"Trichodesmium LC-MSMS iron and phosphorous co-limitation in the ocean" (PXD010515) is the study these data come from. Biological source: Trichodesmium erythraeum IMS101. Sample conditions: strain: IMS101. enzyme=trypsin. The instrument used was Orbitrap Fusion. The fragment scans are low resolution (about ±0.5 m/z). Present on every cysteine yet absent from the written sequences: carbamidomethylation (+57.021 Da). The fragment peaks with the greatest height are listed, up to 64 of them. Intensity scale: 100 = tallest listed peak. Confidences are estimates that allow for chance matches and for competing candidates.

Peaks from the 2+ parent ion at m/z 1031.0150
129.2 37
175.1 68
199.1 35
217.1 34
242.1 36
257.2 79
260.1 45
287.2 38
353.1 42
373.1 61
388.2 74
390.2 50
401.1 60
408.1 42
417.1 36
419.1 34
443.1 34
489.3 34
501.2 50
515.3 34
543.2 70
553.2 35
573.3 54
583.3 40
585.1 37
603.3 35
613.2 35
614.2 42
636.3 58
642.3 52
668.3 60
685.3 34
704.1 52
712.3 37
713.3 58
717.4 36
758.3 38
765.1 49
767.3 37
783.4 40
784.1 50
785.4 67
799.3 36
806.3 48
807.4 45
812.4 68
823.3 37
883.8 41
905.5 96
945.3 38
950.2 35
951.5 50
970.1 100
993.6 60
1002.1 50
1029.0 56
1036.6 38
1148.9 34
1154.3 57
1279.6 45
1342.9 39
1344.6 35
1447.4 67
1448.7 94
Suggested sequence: LMQQLPAGGEMVAVMASEAK - 90%
Mods: none; Chemical formula: C87H149N23O28S3; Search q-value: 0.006; Observed mass: 2060.015 Da
Peak annotations: 636.3 (y6); 806.3 (y8); 905.5 (y9); 1036.6 (y10); 583.3 (y11^2+); 1279.6 (y13); 1447.4 (y15); 373.1 (b3); 501.2 (b4); 614.2 (b5); 217.1 (a2)